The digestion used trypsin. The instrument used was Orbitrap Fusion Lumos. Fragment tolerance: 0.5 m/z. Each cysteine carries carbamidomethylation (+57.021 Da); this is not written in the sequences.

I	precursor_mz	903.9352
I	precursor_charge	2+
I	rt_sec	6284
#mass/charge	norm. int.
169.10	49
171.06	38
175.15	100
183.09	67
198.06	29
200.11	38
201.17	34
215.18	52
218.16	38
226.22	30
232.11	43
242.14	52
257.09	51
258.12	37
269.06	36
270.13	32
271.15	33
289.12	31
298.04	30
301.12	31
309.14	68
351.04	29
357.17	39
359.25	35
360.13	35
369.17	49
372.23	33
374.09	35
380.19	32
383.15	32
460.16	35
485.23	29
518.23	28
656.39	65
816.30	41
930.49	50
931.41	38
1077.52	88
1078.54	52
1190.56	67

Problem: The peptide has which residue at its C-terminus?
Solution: Arginine, R.

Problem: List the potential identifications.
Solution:
#1 EAGCAQLFNCPVTAIR: confident, 99%

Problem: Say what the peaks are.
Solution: y1 at 175.15; b2-H2O at 183.09; y3 at 359.25; y4 at 460.16; y6 at 656.39; y7 at 816.30; y8 at 930.49; y9 at 1077.52; y9 isotope at 1078.54; y10 at 1190.56

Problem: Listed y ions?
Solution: y1, y3, y4, y6, y7, y8, y9 and y10.

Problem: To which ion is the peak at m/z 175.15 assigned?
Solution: Ion y1 is the peak at m/z 175.15: the last residue (R), charge 1+.

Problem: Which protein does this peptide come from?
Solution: N-methyl-L-tryptophan oxidase (solA, P58523), residues 161 to 176.